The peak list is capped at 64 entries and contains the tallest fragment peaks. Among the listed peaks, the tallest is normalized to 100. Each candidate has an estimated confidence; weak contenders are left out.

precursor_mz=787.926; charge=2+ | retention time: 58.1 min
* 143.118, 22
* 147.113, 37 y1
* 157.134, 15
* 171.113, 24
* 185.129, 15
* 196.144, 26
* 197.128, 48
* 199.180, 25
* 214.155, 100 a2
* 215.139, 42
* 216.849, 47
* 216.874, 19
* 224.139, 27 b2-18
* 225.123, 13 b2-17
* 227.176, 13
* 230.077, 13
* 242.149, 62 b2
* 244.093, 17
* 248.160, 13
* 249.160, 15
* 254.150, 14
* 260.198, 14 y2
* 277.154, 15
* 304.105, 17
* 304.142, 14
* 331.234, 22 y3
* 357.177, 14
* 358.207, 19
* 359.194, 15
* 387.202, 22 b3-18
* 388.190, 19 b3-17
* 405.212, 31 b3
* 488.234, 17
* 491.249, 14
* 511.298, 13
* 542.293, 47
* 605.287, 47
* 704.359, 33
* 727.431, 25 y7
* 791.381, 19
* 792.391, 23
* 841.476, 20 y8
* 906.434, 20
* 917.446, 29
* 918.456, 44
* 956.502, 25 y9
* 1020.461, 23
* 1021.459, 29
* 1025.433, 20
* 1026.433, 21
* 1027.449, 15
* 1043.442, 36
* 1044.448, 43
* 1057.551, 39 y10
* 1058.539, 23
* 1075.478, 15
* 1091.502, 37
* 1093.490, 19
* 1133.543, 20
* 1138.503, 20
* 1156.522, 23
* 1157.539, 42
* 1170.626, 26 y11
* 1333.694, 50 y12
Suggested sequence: QIYLTDNPEAVAIK, probability 0.99
Modifications: none; Molecular formula: C71H115N17O23; Calculated mass: 1573.8352 Da; Intensity explained: 31%; Cleavages seen: 9 of 13; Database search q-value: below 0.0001; Precursor neutral mass: 1573.837 Da; Order taken from the database: Q1-I2, P8-V11
Likely interfering peptide: ELTDGHFENILADNSVNDQTK, 3+, precursor 787.37. Ions: 248.16: y2, 491.25: y4, 605.29: y5, 704.36: y6, 1020.46: y9, 1043.44: b9, 1156.52: b10

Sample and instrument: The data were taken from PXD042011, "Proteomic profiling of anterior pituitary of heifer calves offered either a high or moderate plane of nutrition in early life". Source organism: Bos taurus. The study asks how an enhanced plane of nutrition in early life affects the anterior pituitary proteome of heifer calves. Calves were fed a high or moderate plane of nutrition from 3 to 21 weeks of age. Anterior pituitary tissue was then harvested for label-free proteomics. Frozen pituitary tissue was bead-homogenised and the protein extracted, then digested with the PreOmics iST kit. Label-free LC-MS/MS used an M-Class UPLC coupled to a Q Exactive HF-X in random order. Proteins were quantified with MaxQuant. Sample details: material: anterior pituitary; treatment: high plane of nutrition; time: 21 weeks of age. The digesting enzyme was trypsin. These are HCD spectra.